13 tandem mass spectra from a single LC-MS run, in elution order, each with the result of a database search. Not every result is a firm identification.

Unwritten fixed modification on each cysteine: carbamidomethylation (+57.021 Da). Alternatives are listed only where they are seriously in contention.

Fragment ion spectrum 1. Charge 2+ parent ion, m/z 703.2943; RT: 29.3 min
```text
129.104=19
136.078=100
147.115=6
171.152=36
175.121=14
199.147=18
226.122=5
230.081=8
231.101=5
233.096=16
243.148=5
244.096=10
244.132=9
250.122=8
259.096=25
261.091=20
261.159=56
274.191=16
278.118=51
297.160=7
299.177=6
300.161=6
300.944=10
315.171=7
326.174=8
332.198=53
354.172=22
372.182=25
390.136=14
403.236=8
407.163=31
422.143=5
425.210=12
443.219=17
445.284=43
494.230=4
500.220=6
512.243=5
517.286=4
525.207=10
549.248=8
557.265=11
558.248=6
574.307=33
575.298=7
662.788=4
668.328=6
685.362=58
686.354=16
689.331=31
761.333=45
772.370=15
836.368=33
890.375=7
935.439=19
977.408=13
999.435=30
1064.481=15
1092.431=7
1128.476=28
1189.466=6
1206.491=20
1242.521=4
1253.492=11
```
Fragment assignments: 175.121: y1 +R, 274.191: y2 +V, 403.236: y3 +E, 574.307: y5 +GN, 689.331: y6 +D, 836.368: y7 +M(ox), 999.435: y8 +Y, 500.220: y8++, 1128.476: y9 +E, 1242.521: y10 +N, 278.118: b2 +YN, 407.163: b3 +E, 772.370: y7-CH4SO, 935.439: y8-CH4SO, 1064.481: y9-CH4SO, 261.091: b2-NH3, 390.136: b3-NH3, 250.122: a2, 136.078: imm(Y)
Matches:
#1 YNEYM(ox)DGNEVR: very likely, 90%

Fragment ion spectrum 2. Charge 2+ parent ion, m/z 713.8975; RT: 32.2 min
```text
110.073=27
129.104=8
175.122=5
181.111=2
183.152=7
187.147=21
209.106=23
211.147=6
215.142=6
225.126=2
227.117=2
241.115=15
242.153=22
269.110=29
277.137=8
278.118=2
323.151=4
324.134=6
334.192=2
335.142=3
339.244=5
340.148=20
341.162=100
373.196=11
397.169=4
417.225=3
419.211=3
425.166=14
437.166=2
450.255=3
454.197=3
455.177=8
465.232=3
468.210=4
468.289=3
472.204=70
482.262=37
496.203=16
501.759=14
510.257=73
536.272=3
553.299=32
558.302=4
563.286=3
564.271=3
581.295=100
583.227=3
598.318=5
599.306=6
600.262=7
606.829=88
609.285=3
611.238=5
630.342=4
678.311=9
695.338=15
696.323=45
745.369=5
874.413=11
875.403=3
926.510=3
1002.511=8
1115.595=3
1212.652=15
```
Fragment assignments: 175.122: y1 +R, 417.225: y4 +AGN, 630.342: y6 +NV, 745.369: y7 +D, 874.413: y8 +E, 1002.511: y9 +K, 501.759: y9++, 1115.595: y10 +L, 558.302: y10++, 1212.652: y11 +P, 606.829: y11++, 215.142: b2 +TI, 598.318: y11-NH3++, 187.147: a2
Matches:
#1 TIPLKEDNVAGNR: near certain, 99%

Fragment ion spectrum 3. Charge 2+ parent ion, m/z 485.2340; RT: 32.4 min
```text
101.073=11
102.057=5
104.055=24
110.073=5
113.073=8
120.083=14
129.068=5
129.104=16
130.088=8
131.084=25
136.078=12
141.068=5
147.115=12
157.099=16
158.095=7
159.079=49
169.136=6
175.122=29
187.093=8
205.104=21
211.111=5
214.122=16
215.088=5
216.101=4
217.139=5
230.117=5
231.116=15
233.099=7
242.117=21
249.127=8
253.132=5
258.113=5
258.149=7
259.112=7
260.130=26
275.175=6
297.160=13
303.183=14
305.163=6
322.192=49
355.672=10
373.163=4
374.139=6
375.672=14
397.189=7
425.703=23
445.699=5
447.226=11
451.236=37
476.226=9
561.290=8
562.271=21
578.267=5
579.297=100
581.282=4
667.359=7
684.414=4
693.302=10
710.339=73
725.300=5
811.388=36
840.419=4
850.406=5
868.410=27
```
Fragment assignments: 175.122: y1 +R, 322.192: y2 +F, 451.236: y3 +E, 579.297: y4 +Q, 710.339: y5 +M, 355.672: y5++, 811.388: y6 +T, 868.410: y7 +G, 159.079: b2 +TG, 260.130: b3 +T, 158.095: y1-NH3, 305.163: y2-NH3, 561.290: y4-H2O, 562.271: y4-NH3, 397.189: y6-H2O++, 850.406: y7-H2O, 425.703: y7-H2O++, 141.068: b2-H2O, 242.117: b3-H2O, 373.163: b4-H2O, 131.084: a2, 476.226: precursor-H2O++, 205.104: internal TM-CO, 215.088: internal TM-H2O, 230.117: internal QE-CO, 233.099: internal TM, 258.113: internal QE, 101.073: imm(Q), 102.057: imm(E), 104.055: imm(M), 120.083: imm(F)
Matches:
#1 TGTMQEFR: near certain, 99%

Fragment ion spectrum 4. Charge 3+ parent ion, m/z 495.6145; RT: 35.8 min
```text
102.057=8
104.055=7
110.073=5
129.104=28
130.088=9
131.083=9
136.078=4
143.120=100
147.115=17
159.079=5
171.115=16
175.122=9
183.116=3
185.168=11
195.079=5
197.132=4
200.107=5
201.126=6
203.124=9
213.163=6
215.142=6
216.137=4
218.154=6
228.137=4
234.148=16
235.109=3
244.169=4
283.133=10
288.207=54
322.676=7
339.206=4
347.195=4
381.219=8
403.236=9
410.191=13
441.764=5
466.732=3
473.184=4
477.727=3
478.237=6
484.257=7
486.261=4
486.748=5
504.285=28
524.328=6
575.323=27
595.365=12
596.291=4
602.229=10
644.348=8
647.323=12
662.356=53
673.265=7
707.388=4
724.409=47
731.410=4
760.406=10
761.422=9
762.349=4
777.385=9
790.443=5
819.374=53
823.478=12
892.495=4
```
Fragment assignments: 175.122: y1 +R, 288.207: y2 +L, 403.236: y3 +D, 504.285: y4 +T, 575.323: y5 +A, 662.356: y6 +S, 761.422: y7 +V, 381.219: y7++, 524.328: b5, 595.365: b6 +A, 724.409: b7 +E, 823.478: b8 +V, 644.348: y6-H2O, 322.676: y6-H2O++, 707.388: b7-NH3, 892.495: b9-H2O, 339.206: internal PLQ, 102.057: imm(E)
Matches:
#1 KPLQGAEVSATDLR: near certain, 99%

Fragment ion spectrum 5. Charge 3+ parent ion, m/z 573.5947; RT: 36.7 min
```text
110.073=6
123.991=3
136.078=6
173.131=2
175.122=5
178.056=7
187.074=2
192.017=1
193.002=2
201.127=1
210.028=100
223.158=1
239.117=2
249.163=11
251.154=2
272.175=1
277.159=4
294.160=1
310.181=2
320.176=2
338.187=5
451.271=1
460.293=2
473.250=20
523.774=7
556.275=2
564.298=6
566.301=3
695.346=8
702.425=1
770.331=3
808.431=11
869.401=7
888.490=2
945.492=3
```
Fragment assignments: 175.122: y1 +R, 110.073: imm(H)
Matches:
#1 EAGEEMEVSQMHVSR: toss-up, 60%

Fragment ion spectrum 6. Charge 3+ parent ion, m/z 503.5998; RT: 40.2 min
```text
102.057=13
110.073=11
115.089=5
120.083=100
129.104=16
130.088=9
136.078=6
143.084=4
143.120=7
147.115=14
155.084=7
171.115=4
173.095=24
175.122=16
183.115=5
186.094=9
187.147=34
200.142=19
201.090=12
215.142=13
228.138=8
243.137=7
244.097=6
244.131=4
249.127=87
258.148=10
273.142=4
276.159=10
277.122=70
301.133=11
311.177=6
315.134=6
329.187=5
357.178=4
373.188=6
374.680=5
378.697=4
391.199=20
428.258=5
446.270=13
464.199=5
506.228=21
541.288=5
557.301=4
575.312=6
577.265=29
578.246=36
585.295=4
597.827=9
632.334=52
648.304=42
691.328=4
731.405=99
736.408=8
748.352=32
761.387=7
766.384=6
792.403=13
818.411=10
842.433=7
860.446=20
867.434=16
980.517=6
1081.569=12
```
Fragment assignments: 147.115: y1 +K, 766.384: y6, 867.434: y7 +T, 980.517: y8 +I, 1081.569: y9 +T, 541.288: y9++, 597.827: y10++ +I, 201.090: b2 +AE, 315.134: b3 +N, 129.104: y1-H2O, 130.088: y1-NH3, 173.095: a2, 311.177: internal NIT-H2O, 329.187: internal NIT, 102.057: imm(E), 120.083: imm(F)
Matches:
#1 AENITITDDFNKK: near certain, 99%
Further peaks fit a co-eluting peptide: FEVGEGIEK [z=2] - 276.159: y2, 277.122: b2, 446.270: y4, 575.312: y5, 632.334: y6, 731.405: y7, 860.446: y8

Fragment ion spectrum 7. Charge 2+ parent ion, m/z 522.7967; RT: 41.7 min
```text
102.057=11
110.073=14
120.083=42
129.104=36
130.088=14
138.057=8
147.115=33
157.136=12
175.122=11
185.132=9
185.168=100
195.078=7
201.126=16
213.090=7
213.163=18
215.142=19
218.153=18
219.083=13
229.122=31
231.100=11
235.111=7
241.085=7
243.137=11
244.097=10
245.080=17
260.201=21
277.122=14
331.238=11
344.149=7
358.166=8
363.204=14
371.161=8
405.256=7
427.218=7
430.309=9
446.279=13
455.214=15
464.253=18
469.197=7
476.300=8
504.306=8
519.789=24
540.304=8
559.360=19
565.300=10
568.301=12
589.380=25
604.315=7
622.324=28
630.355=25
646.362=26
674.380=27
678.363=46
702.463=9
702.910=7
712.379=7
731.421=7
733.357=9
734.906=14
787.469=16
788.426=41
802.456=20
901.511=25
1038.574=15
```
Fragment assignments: 175.122: y1 +R, 446.279: y4 +ASI, 559.360: y5 +L, 802.456: y7 +NE, 243.137: b2 +LE, 469.197: b4-NH3, 215.142: a2, 102.057: imm(E)
Matches:
#1 LENELASIR: very likely, 90%
Further peaks fit a co-eluting peptide: KYILAIDQGTTSTR [z=3] - 363.204: y3, 405.256: b3, 464.253: y4, 565.300: y5, 589.380: b5, 622.324: y6, 702.463: b6

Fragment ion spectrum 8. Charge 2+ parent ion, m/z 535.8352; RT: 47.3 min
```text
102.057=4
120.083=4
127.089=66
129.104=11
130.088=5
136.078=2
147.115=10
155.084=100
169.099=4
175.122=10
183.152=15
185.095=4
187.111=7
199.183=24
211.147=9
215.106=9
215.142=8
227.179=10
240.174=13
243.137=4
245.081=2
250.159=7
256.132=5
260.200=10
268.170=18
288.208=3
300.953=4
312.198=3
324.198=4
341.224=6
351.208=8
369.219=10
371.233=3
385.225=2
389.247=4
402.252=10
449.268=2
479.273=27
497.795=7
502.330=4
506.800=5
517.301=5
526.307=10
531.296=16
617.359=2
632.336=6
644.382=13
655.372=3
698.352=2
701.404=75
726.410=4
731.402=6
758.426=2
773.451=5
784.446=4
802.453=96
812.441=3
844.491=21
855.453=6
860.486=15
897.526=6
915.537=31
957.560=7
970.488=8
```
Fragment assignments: 147.115: y1 +K, 260.200: y2 +L, 389.247: y3 +E, 632.336: y5 +NE, 731.402: y6 +V, 844.491: y7 +L, 227.179: b2 +II, 129.104: y1-H2O, 130.088: y1-NH3, 371.233: y3-H2O, 199.183: a2, 102.057: imm(E)
Matches:
#1 IILVNEELK: very likely, 90%
Further peaks fit a co-eluting peptide: GPLTGLENIR [z=2] - 155.084: b2, 175.122: y1, 268.170: b3, 288.208: y2, 369.219: b4, 402.252: y3, 531.296: y4, 644.382: y5, 701.404: y6, 802.453: y7, 915.537: y8

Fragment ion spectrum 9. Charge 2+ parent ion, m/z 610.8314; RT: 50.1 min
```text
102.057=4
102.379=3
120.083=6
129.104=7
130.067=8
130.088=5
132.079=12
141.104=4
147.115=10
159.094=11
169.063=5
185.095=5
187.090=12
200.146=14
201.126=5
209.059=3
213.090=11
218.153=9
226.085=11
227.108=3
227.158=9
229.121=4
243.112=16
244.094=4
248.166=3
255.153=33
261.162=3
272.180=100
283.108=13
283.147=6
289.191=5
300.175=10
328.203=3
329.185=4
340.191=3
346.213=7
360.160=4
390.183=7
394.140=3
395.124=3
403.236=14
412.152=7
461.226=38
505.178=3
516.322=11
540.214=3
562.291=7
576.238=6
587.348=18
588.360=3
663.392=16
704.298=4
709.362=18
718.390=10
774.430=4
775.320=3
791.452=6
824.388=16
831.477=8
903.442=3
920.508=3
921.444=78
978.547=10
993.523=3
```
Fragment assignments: 147.115: y1 +K, 248.166: y2 +T, 587.348: y5 +PEI, 718.390: y6 +M, 831.477: y7 +I, 978.547: y8 +F, 243.112: b2 +NQ, 390.183: b3 +F, 129.104: y1-H2O, 130.088: y1-NH3, 226.085: b2-NH3, 102.057: imm(E), 120.083: imm(F)
Matches:
#1 NQFIMPEITK: very likely, 90%

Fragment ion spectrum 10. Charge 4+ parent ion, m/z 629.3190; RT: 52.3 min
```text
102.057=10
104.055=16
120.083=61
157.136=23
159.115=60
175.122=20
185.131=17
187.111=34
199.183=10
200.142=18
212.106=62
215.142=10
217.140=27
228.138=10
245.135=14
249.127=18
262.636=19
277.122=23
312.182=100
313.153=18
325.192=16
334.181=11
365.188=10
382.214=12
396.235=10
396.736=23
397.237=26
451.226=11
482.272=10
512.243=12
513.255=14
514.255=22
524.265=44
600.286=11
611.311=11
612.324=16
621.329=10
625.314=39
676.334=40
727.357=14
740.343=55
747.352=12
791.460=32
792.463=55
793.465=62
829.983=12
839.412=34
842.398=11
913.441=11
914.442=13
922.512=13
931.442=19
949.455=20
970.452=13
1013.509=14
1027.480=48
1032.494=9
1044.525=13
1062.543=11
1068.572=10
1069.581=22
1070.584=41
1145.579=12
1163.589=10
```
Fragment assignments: 175.122: y1 +R, 312.182: y2 +H, 524.265: y4 +PD, 262.636: y4++, 625.314: y5 +T, 740.343: y6 +D, 839.412: y7 +V, 970.452: y8 +M, 1027.480: y9 +G, 676.334: y12++ +PNL, 451.226: y12+++, 185.131: b2 +IA, 600.286: b5 +DYH, 747.352: b6 +F, 949.455: b8 +TT, 1062.543: b9 +L, 1163.589: b10 +T, 1044.525: b19++, 931.442: b8-H2O, 1145.579: b10-H2O, 157.136: a2, 200.142: internal NL-CO, 212.106: internal PN, 215.142: internal TL, 228.138: internal NL, 249.127: internal FT, 313.153: internal TPN, 325.192: internal PNL, 382.214: internal PNLG, 513.255: internal PNLGM, 612.324: internal PNLGMV, 104.055: imm(M), 120.083: imm(F)
Matches:
#1 IADYHFTTLTPNLGMVDTPDHR: near certain, 99%

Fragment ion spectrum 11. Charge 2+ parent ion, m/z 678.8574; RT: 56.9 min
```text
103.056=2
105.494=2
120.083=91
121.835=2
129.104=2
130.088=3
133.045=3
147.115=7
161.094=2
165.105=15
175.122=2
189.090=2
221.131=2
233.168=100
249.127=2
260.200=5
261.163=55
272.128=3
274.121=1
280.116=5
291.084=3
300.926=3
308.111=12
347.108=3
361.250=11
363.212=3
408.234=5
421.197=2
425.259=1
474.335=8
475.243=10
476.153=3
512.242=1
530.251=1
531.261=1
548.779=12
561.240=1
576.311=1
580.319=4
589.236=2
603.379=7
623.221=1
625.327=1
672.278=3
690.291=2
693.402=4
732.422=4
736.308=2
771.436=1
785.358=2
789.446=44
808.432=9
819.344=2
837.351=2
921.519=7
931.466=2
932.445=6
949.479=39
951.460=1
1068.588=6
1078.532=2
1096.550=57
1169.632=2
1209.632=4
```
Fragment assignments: 147.115: y1 +K, 260.200: y2 +L, 361.250: y3 +T, 474.335: y4 +L, 603.379: y5 +E, 732.422: y6 +E, 789.446: y7 +G, 949.479: y8 +C, 475.243: y8++, 1096.550: y9 +F, 548.779: y9++, 1209.632: y10 +L, 261.163: b2 +FL, 408.234: b3 +F, 129.104: y1-H2O, 130.088: y1-NH3, 771.436: y7-H2O, 931.466: y8-H2O, 932.445: y8-NH3, 1078.532: y9-H2O, 233.168: a2, 280.116: internal FC-CO, 308.111: internal FC, 347.108: internal CGE, 421.197: internal LFC, 476.153: internal CGEE, 120.083: imm(F), 133.045: imm(C(cam))
Matches:
#1 FLFCGEELTLK: near certain, 99%
Further peaks fit a co-eluting peptide: TSTFLDIYIER [z=2] - 175.122: y1, 189.090: b2, 580.319: y4, 693.402: y5, 808.432: y6, 921.519: y7, 1068.588: y8, 1169.632: y9

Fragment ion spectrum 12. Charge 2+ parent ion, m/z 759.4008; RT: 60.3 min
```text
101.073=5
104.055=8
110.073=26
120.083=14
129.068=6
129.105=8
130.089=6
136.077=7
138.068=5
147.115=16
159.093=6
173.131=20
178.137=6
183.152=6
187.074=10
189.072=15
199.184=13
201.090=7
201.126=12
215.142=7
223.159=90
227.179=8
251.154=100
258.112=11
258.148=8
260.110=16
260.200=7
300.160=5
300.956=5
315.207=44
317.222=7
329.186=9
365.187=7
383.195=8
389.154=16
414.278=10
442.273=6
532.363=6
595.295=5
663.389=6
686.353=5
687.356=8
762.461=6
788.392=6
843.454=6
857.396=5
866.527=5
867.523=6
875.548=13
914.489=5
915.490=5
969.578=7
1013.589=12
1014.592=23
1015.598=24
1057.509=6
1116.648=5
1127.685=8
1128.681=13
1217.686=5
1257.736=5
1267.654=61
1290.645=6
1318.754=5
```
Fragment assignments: 147.115: y1 +K, 595.295: y4 +DFW, 857.396: y6 +FD, 1057.509: y8 +TV, 1267.654: y10 +PI, 251.154: b2 +HL, 686.353: b11++, 129.105: y1-H2O, 130.089: y1-NH3, 223.159: a2, 215.142: internal IT, 110.073: imm(H), 120.083: imm(F), 159.093: imm(W)
Matches:
#1 HLPITVFDDFWK: very likely, 90%
Further peaks fit a co-eluting peptide: SLGADTVLVQQFLK [z=2] - 201.126: b2, 258.148: b3, 260.200: y2, 329.186: b4, 663.389: y5, 762.461: y6, 875.548: y7, 1318.754: y12

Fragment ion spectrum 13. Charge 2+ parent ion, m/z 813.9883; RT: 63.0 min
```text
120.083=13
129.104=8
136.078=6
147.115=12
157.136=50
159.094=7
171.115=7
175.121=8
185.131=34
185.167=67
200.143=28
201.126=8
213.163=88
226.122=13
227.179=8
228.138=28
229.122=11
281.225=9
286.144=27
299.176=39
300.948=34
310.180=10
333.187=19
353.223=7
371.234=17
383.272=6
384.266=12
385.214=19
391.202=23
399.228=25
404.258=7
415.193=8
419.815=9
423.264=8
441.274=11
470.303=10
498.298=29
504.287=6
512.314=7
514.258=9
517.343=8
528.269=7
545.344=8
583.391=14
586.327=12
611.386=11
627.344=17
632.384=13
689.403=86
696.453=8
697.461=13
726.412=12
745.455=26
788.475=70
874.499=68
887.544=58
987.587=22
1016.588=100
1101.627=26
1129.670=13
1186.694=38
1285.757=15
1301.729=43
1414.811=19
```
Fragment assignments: 175.121: y1 +R, 545.344: y5, 632.384: y6 +S, 689.403: y7 +G, 788.475: y8 +V, 887.544: y9 +V, 1016.588: y10 +E, 1129.670: y11 +I, 1186.694: y12 +G, 1301.729: y13 +D, 1414.811: y14 +L, 213.163: b2 +LV, 441.274: b4 +LD, 498.298: b5 +G, 611.386: b6 +I, 423.264: b4-H2O, 185.167: a2, 470.303: a5, 583.391: a6, 171.115: internal GI, 201.126: internal SL, 229.122: internal LD, 286.144: internal LDG, 371.234: internal LVGT, 385.214: internal VLDG, 399.228: internal LDGI
Matches:
#1 LVLDGIEVVGSLVGTR: near certain, 99%

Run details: Sample conditions: material: bacterial cells; medium: meat simulation medium; time: exponential growth phase. Proteins were cut into peptides with trypsin. MS2 spectra: HCD, acquired on Q Exactive HF-X.